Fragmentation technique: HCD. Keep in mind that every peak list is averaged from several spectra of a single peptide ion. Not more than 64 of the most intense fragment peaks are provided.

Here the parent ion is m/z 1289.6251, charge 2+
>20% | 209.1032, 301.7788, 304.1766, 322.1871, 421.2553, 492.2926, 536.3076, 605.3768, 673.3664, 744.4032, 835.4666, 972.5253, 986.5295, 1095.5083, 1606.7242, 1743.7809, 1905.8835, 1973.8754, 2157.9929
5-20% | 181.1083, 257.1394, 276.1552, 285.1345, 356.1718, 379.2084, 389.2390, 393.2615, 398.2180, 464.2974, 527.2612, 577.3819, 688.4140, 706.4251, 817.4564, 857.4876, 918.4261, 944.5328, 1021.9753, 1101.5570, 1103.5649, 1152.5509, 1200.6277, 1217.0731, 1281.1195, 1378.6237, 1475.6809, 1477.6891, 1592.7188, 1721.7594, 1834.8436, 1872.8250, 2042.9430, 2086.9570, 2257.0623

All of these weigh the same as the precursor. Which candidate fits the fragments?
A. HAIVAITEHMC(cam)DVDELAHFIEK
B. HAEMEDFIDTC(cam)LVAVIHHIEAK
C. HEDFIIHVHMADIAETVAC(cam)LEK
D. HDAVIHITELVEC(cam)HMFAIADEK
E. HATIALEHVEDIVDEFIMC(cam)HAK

Choice A (HAIVAITEHMC(cam)DVDELAHFIEK). Matching the b and y ions to the spectrum gives 35 for A, 1 for B, 3 for C, 5 for D and 5 for E.

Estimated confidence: 99%
Fragment annotation: 276.1552 is y2 +EK, 389.2390 is y3 +I, 536.3076 is y4 +F, 673.3664 is y5 +H, 744.4032 is y6 +A, 857.4876 is y7 +L, 986.5295 is y8 +E, 1101.5570 is y9 +D, 1200.6277 is y10 +V, 1475.6809 is y12 +C(cam)D, 1606.7242 is y13 +M, 1743.7809 is y14 +H, 1872.8250 is y15 +E, 1973.8754 is y16 +T, 2086.9570 is y17 +I, 2157.9929 is y18 +A, 2257.0623 is y19 +V, 209.1032 is b2 +HA, 322.1871 is b3 +I, 421.2553 is b4 +V, 492.2926 is b5 +A, 605.3768 is b6 +I, 706.4251 is b7 +T, 835.4666 is b8 +E, 972.5253 is b9 +H, 1103.5649 is b10 +M, 1378.6237 is b12 +C(cam)D, 1477.6891 is b13 +V, 1592.7188 is b14 +D, 1721.7594 is b15 +E, 1834.8436 is b16 +L, 1905.8835 is b17 +A, 2042.9430 is b18 +H, 1021.9753 is b18++, 1095.5083 is b19++ +F, 304.1766 is b3-H2O, 688.4140 is b7-H2O, 817.4564 is b8-H2O, 181.1083 is a2, 393.2615 is a4, 464.2974 is a5, 577.3819 is a6, 944.5328 is a9, 1281.1195 is parent-NH3++, 257.1394 is internal HF-CO, 285.1345 is internal HF, 356.1718 is internal AHF, 398.2180 is internal HFI, 527.2612 is internal HFIE